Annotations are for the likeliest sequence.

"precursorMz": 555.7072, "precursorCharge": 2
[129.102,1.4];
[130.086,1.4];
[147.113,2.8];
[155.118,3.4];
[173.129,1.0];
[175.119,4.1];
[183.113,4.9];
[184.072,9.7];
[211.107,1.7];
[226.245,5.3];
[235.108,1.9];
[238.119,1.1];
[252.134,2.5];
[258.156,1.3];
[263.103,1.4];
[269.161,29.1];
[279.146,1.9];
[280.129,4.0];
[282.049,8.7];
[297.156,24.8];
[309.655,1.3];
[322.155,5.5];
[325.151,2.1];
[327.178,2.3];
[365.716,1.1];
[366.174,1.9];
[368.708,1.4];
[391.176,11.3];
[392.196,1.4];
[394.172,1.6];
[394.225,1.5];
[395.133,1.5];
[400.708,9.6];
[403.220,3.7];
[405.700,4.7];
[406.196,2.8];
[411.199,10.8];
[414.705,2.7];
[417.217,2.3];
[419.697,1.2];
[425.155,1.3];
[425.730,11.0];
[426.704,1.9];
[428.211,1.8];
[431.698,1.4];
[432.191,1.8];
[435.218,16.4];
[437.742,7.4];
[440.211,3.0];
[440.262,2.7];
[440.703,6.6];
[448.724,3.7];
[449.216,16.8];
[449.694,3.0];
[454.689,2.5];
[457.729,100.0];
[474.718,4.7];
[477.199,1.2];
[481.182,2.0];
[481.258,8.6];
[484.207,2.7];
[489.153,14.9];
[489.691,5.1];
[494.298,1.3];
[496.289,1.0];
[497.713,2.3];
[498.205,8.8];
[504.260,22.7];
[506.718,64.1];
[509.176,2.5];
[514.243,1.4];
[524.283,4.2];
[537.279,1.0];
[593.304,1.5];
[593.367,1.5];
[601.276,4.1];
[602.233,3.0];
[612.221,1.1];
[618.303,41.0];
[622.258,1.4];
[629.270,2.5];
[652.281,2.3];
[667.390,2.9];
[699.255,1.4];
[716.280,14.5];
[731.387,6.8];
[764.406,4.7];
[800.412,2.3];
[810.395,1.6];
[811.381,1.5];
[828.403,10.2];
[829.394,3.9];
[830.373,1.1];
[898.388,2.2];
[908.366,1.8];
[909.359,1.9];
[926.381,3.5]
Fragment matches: 175.119 y1, 184.072 b2-H3PO4, 258.156 y2-CH4SO, 282.049 b2, 297.156 b3-H3PO4, 309.655 y5-H3PO4^2+, 322.155 y2, 391.176 y3-H3PO4, 395.133 b3, 411.199 b4-H3PO4, 425.155 y3-CH4SO, 449.694 y7-H3PO4^2+, 481.182 a4, 489.153 y3, 504.260 y4-H3PO4, 506.718 p-H3PO4^2+, 509.176 b4, 524.283 b5-H3PO4, 602.233 y4, 618.303 y5-H3PO4, 622.258 b5, 652.281 y5-CH4SO, 699.255 y5-NH3, 716.280 y5, 731.387 y6-H3PO4, 898.388 y7-H3PO4
Ranking:
- NS[Phospho]LNIS[Phospho]M[Oxidation]R [0.99]
Modifications: phosphorylation on S2, phosphorylation on S6 and oxidation on M7
Calculated mass: 1109.3978 Da
Bonds covered: 6 of 7
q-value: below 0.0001
Precursor neutral mass: 1109.400 Da

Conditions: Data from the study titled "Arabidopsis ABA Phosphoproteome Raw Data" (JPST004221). Species sampled: Arabidopsis thaliana. Experimental condition: strain: Col-0; genotype: wild type; material: shoot; treatment: abscisic acid (ABA); dose: 50 µM; time: 90 min; extract: phosphopeptide enrichment (HAMMOC). Protease: trypsin. Data were collected with HCD fragmentation on Q Exactive.